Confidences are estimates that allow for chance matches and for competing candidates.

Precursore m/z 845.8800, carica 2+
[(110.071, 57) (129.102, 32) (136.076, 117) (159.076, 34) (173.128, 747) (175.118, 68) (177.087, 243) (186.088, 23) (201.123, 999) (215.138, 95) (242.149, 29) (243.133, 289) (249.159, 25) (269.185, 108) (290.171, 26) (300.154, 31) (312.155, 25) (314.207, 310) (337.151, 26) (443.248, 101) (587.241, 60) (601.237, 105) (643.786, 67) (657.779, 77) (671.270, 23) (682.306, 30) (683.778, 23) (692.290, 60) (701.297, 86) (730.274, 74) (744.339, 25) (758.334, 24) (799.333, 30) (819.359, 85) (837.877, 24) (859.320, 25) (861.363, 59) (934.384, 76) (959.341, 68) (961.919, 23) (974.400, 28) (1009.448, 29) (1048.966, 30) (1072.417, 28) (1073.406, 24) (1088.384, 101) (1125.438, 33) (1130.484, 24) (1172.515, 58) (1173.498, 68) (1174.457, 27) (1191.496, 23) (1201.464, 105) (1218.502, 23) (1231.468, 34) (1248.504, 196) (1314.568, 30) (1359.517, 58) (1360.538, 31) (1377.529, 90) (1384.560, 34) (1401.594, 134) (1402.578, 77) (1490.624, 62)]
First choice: SLLEGQEDHYNN(deam)LSA
Match confidence: 0.95
PTMs: deamidation on N12
Precursor mass error: -1.6 ppm
Bonds covered: 11 of 14
Protein match: Keratin, type I cytoskeletal 19 (KRT19, P08727)
Organism: Homo sapiens
Explained peaks: 201.12 -> b2+, 173.13 -> a2+, 314.21 -> b3+, 243.13 -> internal-LE, 177.09 -> y2+, 1248.50 -> y11+, 1401.59 -> b12+, 136.08 -> Y immonium, 443.25 -> b4+, 215.14 -> internal-LE-CO, 1377.53 -> y12+, 701.30 -> b12++, 819.36 -> y7+, 934.38 -> y8+, 1173.50 -> y10-H2O+, 643.79 -> b11++, 1490.62 -> y13+, 692.29 -> b12-H2O++, 587.24 -> y10-H2O++, 1172.52 -> b10+, 110.07 -> H immonium, 1231.47 -> y11-NH3+, 159.08 -> y2-H2O+, 1384.56 -> b12-NH3+, 1360.54 -> y12-NH3+, 300.15 -> internal-LEG, 682.31 -> y6+, 1009.45 -> b9+, 1174.46 -> y10-NH3+, 290.17 -> y3+, 186.09 -> internal-GQ, 1191.50 -> y10+

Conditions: Species: Homo sapiens. Sample details: material: colorectal tissue, microdissected cells (FFPE); clinical group: normal mucosa. How were the ions fragmented? By HCD.